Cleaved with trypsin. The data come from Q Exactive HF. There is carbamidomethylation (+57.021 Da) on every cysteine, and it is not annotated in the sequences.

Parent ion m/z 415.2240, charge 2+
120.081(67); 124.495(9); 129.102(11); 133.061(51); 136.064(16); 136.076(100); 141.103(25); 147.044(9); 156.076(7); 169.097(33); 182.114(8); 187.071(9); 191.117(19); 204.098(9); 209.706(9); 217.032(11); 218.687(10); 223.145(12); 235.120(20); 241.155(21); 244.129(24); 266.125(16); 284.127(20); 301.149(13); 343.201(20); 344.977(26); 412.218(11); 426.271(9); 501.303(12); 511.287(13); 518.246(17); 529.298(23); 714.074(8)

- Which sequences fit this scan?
  KDVSVPAN
Conf.: very strong

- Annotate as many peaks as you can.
  133.061 -> y1; 187.071 -> y2-NH3; 204.098 -> y2; 244.129 -> b2; 284.127 -> y3-NH3; 301.149 -> y3; 343.201 -> b3; 412.218 -> b4-H2O; 501.303 -> a5; 511.287 -> b5-H2O; 529.298 -> b5